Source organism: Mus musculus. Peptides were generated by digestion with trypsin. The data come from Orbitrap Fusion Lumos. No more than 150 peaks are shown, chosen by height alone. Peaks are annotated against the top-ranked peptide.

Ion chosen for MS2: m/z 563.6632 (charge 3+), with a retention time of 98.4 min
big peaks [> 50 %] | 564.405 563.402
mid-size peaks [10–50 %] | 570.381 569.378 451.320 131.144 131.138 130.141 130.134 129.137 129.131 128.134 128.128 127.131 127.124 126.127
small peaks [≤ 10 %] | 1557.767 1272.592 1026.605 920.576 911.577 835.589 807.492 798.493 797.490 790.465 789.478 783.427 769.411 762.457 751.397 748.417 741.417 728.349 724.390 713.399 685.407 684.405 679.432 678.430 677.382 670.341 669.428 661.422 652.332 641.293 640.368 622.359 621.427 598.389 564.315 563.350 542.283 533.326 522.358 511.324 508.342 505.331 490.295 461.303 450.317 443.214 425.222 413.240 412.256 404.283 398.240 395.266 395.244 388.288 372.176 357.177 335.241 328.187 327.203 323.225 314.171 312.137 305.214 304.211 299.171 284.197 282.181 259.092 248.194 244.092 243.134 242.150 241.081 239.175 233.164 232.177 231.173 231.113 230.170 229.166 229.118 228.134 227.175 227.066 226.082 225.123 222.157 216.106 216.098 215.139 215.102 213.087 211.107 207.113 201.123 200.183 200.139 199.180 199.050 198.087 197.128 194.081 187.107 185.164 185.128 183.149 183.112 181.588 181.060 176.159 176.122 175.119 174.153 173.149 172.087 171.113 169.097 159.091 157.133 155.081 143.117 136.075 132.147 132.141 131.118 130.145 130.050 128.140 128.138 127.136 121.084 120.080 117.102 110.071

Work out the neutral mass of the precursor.
Result 1687.968 Da; calc: (m/z − 1.00728) × 3.

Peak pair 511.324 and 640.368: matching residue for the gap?
Observed difference: 129.044. Matching residue: glutamate (E). Residue mass: 129.043.

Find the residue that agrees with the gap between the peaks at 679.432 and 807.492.
Between the peaks lies a gap of 128.060, matching glutamine (Q), for which the residue mass is 128.059.

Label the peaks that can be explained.
ion	m/z
y1 +K(tmtpro)	451.32
y3 +DL	679.43
y4 +Q	807.49
y5 +L	920.58
b2 +VQ	228.13
b3 +V	327.20
b4 +A	398.24
b5 +L	511.32
b6 +E	640.37
b7 +E	769.41
y3-H2O	661.42
y4-H2O	789.48
y4-NH3	790.47
y4-H2O++	395.24
b2-NH3	211.11
b6-H2O	622.36
b7-H2O	751.40
a2	200.14
a7	741.42
internal-VAL	284.20
internal-QVA	299.17
internal-ALE	314.17
internal-LQD	357.18
internal-LEE	372.18
internal-QVAL	412.26
internal-VALE	413.24
internal-ALEE	443.21
cleaved tag	305.21
reporter ion	126.13
reporter ion	127.12
reporter ion	127.13
reporter ion	127.14
reporter ion	128.13
reporter ion	128.13
reporter ion	128.14
reporter ion	128.14
reporter ion	129.13
reporter ion	129.14
reporter ion	130.13
reporter ion	130.14
reporter ion	130.15
reporter ion	131.14
reporter ion	131.14
reporter ion	132.14
reporter ion	132.15

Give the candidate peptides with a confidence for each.
VQVALEELQDLK(tmtpro) [very high]

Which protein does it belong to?
Cytoplasmic dynein 1 heavy chain 1 (Dync1h1, Q9JHU4), residues 1317 to 1328.